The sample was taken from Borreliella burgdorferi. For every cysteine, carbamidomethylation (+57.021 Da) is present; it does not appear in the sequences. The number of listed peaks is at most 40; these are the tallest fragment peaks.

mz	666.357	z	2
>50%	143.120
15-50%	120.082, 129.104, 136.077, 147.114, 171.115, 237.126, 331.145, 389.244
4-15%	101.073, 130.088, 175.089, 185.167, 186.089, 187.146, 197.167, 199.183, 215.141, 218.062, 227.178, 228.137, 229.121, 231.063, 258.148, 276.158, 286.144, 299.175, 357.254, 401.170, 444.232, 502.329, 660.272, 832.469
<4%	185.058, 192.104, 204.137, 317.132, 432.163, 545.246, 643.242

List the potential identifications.
1. LDDVCNIIIEK 99%

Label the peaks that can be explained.
147.11: y1
276.16: y2
389.24: y3
502.33: y4
229.12: b2
129.10: y1-H2O
130.09: y1-NH3
258.15: y2-H2O

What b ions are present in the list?
b2.

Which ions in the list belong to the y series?
y1, y2, y3 and y4.